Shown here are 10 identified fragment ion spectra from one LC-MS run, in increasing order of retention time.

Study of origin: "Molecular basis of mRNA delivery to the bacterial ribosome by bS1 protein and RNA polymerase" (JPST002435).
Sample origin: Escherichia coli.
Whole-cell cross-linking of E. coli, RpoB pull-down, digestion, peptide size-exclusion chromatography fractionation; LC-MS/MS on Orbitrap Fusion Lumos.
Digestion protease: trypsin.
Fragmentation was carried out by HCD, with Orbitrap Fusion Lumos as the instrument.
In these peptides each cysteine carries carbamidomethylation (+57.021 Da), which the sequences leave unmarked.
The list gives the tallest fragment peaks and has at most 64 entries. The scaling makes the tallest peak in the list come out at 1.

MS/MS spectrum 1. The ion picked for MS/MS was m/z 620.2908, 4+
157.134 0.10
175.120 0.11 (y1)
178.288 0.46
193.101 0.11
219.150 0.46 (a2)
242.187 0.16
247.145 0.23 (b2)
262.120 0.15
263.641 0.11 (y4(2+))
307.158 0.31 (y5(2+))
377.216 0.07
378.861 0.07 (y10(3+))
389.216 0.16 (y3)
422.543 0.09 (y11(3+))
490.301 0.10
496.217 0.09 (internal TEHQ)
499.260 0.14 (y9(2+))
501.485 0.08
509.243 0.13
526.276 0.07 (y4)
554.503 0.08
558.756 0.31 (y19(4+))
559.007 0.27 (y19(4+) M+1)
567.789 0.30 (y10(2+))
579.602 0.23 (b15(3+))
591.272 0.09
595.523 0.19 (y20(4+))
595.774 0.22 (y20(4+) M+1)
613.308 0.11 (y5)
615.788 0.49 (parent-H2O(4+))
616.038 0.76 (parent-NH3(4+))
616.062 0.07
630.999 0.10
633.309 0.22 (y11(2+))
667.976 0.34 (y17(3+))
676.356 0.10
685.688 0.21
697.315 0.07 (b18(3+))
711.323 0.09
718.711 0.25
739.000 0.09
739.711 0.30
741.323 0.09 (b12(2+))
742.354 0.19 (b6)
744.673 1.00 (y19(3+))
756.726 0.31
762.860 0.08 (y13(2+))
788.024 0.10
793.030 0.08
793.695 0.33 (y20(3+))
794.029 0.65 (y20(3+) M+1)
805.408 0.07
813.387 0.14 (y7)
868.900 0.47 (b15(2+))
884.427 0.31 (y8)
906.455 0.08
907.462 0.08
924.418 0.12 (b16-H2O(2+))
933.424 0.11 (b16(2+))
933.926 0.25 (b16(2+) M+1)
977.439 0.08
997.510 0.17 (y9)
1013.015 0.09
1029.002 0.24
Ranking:
  VFTEHQPDCVMHLAAESHVDR: 0.99
Chemical formula: C105H160N32O34S2
Precursor error: +5.0 ppm
Bond coverage: 15 of 20
Protein match: dTDP-glucose 4,6-dehydratase 2 (rffG, P27830)
Precursor neutral mass: 2477.134 Da

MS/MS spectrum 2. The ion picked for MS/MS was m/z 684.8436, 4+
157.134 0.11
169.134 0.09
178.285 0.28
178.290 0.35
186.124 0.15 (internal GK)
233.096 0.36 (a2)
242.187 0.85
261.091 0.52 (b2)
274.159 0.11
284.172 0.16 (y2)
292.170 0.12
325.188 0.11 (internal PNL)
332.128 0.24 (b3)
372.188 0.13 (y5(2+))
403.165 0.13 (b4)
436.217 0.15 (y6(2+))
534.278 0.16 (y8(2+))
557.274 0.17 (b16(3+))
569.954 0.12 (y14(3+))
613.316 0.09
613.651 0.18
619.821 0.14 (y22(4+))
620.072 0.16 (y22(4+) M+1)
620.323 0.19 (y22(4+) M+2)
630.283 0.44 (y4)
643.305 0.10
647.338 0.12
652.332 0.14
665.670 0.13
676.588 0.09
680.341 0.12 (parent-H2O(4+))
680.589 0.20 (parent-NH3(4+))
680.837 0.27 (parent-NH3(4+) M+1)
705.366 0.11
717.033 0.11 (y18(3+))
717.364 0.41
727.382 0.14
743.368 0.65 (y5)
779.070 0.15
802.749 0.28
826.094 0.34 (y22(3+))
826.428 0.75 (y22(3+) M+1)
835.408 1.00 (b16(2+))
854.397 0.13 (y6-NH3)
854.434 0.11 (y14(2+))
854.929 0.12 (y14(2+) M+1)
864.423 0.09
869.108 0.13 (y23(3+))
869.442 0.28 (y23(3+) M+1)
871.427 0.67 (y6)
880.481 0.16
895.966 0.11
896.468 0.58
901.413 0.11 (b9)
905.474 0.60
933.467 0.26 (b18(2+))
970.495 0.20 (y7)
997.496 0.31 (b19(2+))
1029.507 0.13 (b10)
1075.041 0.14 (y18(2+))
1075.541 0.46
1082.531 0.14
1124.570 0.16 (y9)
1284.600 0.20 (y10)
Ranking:
  MEAAGKPTDKPNLVCGPVQICWHK: 0.99
Chemical formula: C119H190N34O34S3
Precursor error: +3.9 ppm
Bond coverage: 15 of 23
Precursor neutral mass: 2735.345 Da

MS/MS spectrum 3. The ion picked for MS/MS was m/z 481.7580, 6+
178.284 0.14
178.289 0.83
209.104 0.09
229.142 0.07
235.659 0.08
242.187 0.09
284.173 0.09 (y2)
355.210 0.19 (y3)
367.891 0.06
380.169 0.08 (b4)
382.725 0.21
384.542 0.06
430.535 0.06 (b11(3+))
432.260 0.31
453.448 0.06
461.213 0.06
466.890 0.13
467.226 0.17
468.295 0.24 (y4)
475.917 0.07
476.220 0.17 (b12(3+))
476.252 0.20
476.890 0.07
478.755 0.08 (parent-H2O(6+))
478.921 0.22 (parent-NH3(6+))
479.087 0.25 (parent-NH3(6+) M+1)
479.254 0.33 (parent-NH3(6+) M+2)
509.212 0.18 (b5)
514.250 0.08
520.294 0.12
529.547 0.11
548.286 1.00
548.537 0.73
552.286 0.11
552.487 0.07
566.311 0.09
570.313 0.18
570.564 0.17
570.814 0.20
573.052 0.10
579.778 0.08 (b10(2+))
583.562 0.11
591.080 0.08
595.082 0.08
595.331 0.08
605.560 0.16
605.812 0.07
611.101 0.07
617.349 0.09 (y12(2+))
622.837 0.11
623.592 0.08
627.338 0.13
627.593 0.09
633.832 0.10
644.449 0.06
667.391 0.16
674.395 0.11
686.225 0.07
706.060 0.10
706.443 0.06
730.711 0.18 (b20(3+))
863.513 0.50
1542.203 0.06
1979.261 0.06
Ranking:
  HGGQEVYHIHMHLLGGRPLGPMLAHK: 0.90
Chemical formula: C129H201N41O31S2
Precursor error: +6.6 ppm
Bond coverage: 10 of 25
Protein match: Purine nucleoside phosphoramidase (hinT, P0ACE8)
Precursor neutral mass: 2884.504 Da

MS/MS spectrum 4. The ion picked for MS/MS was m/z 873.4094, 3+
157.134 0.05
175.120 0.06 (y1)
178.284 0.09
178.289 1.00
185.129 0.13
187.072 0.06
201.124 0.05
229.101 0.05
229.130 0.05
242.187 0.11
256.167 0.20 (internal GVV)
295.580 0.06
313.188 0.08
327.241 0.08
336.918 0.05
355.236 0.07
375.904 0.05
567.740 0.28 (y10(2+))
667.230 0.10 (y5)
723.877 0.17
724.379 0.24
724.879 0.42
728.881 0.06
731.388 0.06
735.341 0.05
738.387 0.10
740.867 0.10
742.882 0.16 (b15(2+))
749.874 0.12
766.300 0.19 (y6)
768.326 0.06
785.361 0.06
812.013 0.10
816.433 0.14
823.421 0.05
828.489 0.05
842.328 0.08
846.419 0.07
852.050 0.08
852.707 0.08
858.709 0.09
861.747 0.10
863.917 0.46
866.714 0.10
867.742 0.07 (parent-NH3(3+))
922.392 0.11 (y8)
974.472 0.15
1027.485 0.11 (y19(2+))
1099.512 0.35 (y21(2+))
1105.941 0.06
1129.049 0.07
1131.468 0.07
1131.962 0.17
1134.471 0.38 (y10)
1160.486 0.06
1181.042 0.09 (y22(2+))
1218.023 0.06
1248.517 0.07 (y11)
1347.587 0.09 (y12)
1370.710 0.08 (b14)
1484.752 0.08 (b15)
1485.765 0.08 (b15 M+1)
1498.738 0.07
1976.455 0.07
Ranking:
  GSLYGSGQIGHTIVNPDGVVCDCGR: 0.90
Chemical formula: C108H172N34O38S2
Precursor error: +1.9 ppm
Bond coverage: 10 of 24
Protein match: Uncharacterized protein YphH (yphH, P76586)
Precursor neutral mass: 2617.206 Da

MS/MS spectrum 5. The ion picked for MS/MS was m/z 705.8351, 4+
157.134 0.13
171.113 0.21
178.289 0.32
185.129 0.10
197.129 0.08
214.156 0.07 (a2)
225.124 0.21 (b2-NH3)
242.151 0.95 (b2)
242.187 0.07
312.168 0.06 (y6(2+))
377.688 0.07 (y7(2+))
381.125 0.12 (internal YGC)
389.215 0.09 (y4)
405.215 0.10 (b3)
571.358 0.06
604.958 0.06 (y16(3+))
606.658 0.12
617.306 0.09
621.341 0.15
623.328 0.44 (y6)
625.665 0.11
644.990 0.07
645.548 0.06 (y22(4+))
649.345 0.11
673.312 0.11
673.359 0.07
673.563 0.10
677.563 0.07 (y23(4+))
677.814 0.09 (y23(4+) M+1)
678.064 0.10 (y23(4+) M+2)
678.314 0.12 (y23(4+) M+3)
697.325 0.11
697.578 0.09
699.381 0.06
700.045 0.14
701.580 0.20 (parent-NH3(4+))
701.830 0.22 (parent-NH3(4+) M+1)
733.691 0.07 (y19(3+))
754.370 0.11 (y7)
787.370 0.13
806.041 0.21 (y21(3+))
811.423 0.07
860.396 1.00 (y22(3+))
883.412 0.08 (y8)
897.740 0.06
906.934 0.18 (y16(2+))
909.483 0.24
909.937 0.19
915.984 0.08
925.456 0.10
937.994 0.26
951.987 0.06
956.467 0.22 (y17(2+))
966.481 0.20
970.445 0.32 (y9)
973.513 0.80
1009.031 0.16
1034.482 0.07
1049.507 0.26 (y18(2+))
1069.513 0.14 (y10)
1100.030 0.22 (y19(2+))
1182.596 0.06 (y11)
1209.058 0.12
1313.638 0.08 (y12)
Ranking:
  LQYGCTWVNTHFMLVSEMPHGGQK: 0.99
Chemical formula: C125H186N34O35S3
Precursor error: +4.6 ppm
Bond coverage: 15 of 23
Protein match: Gamma-aminobutyraldehyde dehydrogenase (patD, Q8X9W5)
Precursor neutral mass: 2819.311 Da

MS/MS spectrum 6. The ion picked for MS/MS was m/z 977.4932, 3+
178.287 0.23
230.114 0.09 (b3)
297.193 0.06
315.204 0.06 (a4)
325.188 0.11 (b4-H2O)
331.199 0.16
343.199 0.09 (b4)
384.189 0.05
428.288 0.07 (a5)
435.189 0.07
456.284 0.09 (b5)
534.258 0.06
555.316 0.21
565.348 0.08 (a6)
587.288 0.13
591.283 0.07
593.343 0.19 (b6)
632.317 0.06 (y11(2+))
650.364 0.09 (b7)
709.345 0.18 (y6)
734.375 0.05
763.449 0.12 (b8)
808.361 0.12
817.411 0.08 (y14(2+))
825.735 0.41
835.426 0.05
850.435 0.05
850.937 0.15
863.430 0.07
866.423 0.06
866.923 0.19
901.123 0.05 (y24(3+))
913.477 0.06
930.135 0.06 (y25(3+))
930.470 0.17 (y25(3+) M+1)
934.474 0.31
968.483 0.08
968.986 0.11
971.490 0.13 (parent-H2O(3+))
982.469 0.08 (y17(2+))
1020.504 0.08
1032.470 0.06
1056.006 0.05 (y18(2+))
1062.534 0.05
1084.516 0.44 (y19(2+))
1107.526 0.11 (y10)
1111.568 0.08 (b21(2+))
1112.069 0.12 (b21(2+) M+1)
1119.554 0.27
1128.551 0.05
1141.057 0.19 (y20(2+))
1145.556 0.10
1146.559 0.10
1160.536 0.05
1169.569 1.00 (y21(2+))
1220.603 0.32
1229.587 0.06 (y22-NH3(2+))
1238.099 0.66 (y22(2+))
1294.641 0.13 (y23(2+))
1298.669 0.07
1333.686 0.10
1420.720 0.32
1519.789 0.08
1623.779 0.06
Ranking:
  AASLLHGLGFSNEQLERPVSDFSGGWR: 0.90
Chemical formula: C130H196N38O40
Precursor error: +3.6 ppm
Bond coverage: 13 of 26
Protein match: Probable ATP-binding protein YheS (yheS, P63390)
Precursor neutral mass: 2929.458 Da

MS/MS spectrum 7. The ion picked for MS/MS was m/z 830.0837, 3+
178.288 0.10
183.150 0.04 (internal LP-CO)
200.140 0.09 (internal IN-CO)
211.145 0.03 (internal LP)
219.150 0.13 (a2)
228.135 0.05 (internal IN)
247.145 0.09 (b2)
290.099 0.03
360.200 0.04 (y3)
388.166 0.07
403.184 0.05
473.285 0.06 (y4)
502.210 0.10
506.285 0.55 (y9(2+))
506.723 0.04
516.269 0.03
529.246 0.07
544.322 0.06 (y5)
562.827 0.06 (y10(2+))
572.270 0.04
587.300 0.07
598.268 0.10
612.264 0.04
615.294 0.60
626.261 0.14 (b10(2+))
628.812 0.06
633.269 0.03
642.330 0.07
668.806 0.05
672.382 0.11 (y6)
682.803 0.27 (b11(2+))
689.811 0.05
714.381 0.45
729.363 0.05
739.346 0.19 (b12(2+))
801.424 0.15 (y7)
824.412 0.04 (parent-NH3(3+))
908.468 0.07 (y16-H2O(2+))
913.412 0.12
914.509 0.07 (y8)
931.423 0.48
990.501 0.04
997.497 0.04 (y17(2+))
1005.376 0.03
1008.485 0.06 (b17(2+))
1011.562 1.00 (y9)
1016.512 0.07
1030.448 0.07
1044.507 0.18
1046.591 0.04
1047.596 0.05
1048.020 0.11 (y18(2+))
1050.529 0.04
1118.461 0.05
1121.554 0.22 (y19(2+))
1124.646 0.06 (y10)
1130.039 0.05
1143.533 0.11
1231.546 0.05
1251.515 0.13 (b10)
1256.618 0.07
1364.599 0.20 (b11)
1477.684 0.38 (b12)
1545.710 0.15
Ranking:
  VFFTCDSHEQLLPLEQAINAR: 0.99
Chemical formula: C110H170N30O34S
Precursor error: +3.1 ppm
Bond coverage: 12 of 20
Protein match: Pyridoxal phosphate phosphatase YigL (yigL, Q8X8L6)
Precursor neutral mass: 2487.229 Da

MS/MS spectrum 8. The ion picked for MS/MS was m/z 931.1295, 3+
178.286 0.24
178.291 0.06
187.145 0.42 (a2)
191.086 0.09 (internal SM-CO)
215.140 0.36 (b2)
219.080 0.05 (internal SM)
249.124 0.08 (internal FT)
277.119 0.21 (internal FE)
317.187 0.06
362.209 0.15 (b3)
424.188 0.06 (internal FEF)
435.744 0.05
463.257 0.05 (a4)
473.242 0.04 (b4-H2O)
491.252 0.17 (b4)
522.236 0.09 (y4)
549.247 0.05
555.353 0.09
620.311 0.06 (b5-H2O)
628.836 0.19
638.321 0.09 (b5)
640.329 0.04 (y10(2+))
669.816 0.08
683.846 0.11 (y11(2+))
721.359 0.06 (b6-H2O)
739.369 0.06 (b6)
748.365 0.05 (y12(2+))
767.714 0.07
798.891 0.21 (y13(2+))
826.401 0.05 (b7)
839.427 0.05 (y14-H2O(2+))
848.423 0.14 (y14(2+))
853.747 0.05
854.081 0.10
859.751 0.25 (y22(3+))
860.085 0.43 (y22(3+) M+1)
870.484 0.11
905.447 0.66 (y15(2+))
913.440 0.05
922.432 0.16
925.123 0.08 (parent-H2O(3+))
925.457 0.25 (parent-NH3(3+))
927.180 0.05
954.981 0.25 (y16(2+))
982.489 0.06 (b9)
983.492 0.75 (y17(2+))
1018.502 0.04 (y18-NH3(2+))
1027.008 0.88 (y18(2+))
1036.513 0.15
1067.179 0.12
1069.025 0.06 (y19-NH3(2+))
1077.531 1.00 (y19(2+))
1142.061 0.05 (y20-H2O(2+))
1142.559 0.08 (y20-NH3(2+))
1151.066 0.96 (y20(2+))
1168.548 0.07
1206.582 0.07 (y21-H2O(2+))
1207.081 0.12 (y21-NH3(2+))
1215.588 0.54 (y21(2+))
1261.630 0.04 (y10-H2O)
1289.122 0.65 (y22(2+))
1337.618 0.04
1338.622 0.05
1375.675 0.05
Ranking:
  TLFEFTSGVNVTESPIIYRDESMR: 0.99
Chemical formula: C123H191N31O41S
Precursor error: +4.7 ppm
Bond coverage: 14 of 23
Precursor neutral mass: 2790.367 Da

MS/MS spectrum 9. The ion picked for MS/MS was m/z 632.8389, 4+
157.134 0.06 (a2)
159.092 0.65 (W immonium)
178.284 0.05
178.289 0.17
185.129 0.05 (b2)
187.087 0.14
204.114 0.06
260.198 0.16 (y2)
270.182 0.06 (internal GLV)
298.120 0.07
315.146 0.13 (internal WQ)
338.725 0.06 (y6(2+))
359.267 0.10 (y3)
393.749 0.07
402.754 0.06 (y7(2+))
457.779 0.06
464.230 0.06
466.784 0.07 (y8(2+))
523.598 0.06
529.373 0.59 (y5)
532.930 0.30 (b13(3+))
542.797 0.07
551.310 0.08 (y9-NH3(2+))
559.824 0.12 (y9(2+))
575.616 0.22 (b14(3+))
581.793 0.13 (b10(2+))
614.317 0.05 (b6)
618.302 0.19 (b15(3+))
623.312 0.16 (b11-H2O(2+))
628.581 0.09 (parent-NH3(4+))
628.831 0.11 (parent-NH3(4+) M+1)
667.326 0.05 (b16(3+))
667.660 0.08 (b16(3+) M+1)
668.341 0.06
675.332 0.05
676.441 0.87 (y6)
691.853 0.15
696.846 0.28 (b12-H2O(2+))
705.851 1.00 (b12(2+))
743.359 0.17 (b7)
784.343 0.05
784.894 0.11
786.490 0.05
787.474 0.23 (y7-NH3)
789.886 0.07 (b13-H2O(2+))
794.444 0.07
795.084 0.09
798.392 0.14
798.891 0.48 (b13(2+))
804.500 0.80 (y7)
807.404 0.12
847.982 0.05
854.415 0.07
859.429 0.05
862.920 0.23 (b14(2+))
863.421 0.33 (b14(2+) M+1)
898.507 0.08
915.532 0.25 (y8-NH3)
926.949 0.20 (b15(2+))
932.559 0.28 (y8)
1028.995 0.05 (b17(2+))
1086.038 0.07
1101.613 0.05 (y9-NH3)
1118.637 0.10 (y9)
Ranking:
  LAKDDAEKYQTFWQQFGLVLK: 0.99
Chemical formula: C119H178N28O33
Precursor error: +6.1 ppm
Bond coverage: 12 of 20
Protein match: Chaperone protein HtpG (htpG, P0A6Z5)
Precursor neutral mass: 2527.326 Da

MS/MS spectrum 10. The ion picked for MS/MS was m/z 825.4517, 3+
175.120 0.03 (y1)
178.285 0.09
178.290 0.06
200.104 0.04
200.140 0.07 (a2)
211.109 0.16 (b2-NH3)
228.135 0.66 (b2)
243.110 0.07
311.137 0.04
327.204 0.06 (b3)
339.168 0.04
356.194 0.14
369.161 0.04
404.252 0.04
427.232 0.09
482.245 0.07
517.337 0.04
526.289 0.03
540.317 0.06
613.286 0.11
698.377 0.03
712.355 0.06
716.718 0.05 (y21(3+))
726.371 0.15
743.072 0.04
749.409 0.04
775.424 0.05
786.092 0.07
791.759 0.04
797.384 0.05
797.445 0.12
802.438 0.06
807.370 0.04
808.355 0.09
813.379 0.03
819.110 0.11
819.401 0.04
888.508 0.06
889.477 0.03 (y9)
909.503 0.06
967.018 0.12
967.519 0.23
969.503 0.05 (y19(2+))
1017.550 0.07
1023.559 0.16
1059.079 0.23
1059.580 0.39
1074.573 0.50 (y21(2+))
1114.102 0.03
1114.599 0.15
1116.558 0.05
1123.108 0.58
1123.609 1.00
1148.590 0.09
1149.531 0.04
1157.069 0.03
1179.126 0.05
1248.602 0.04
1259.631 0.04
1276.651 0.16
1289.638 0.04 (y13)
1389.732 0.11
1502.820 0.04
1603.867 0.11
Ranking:
  LNVPIGEILHVGDDLTTDVGGAIR: 0.90
Chemical formula: C108H180N30O36
Precursor error: +6.3 ppm
Bond coverage: 6 of 23
Protein match: 5-amino-6-(5-phospho-D-ribitylamino)uracil phosphatase YigB (yigB, P0ADP0)
Precursor neutral mass: 2473.333 Da
Likely co-fragmented peptide: VQQAIDTITLLQMEIEELKEK, 3+, precursor 824.78. Ions: 356.194 (b3), 404.252 (y3), 427.232 (b4), 517.337 (y4), 540.317 (b5), 775.424 (y6), 888.508 (y7), 1017.550 (y8), 1148.590 (y9), 1276.651 (y10), 1389.732 (y11), 1502.820 (y12), 1603.867 (y13)